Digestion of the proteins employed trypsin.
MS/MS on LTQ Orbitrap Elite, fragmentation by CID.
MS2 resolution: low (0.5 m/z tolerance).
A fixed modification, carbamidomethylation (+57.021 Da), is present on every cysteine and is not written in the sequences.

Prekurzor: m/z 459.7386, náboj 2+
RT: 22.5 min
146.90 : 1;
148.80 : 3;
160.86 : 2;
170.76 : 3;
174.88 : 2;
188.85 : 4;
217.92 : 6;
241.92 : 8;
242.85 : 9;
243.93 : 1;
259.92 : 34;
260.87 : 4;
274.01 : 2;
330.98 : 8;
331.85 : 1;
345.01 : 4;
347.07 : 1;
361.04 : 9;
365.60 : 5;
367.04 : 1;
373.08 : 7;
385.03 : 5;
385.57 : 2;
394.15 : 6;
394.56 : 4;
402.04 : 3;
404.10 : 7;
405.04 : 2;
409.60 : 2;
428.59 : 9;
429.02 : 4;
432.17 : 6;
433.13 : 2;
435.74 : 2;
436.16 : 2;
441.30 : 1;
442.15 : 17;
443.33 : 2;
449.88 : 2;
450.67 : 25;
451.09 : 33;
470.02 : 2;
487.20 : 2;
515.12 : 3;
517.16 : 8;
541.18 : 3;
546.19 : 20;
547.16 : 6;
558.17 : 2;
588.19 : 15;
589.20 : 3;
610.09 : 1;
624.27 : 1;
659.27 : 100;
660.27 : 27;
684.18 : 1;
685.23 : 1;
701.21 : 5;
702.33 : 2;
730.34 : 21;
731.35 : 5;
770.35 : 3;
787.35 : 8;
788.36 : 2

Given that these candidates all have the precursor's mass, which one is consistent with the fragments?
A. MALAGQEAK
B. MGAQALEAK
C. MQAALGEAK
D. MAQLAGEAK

Chosen: C (MQAALGEAK).

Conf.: near certain, 99%
Annotated peaks:
y2 217.92
b2-H2O 241.92
b2-NH3 242.85
b2 259.92
b3 330.98
b4-NH3 385.03
y8++ 394.15
b4 402.04
y4 404.10
y4 isotope 405.04
p-H2O++ 451.09
b5 515.12
y5 517.16
y6 588.19
y6 isotope 589.20
y7 659.27
y7 isotope 660.27
b7 701.21
b7 isotope 702.33
y8-NH3 770.35
y8 787.35
y8 isotope 788.36